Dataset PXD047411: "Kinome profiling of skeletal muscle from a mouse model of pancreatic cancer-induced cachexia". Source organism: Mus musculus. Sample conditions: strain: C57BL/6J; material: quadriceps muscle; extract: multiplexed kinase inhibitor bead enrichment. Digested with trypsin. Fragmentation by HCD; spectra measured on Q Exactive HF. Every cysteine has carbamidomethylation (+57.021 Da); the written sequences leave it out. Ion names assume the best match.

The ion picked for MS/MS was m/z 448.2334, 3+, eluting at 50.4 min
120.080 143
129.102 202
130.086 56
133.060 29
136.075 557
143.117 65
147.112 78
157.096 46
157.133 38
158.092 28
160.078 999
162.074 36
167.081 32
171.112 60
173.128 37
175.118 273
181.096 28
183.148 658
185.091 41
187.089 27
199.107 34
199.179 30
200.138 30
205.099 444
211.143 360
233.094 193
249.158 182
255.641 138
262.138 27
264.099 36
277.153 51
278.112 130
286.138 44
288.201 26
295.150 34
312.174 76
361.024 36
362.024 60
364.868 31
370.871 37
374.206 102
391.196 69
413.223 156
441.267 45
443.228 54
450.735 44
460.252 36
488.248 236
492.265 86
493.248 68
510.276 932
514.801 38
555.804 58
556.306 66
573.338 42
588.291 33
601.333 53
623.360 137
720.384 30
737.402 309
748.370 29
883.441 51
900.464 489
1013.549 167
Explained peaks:
m/z 136.075: Imm-Y
m/z 158.092: y1-NH3
m/z 171.112: int. TP-CO
m/z 175.118: y1
m/z 181.096: int. TP-H2O
m/z 183.148: int. PL-CO
m/z 199.107: int. TP
m/z 205.099: a2
m/z 211.143: int. PL
m/z 233.094: b2
m/z 249.158: int. LY-CO
m/z 255.641: y4++
m/z 277.153: int. LY
m/z 278.112: int. YN
m/z 295.150: y2-NH3
m/z 312.174: y2
m/z 370.871: y9+++
m/z 374.206: int. PLY
m/z 391.196: int. LYN
m/z 413.223: y3
m/z 443.228: b4
m/z 450.735: y7++
m/z 488.248: int. PLYN
m/z 492.265: y4-H2O
m/z 493.248: y4-NH3
m/z 510.276: y4
m/z 555.804: y9++
m/z 556.306: y9++ isotope
m/z 601.333: int. PLYNL
m/z 623.360: y5
m/z 737.402: y6
m/z 883.441: y7-NH3
m/z 900.464: y7
m/z 1013.549: y8
ID: MTPLYNLPTHR - 99%
Molecular formula: C60H95N17O16S
Theoretical neutral mass: 1341.6863 Da
Precursor mass error: -5.9 ppm
Bond coverage: 9 of 10
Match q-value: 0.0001
Protein: Ryanodine receptor 1 (Ryr1, E9PZQ0)
Order not shown by the fragments: M1-T2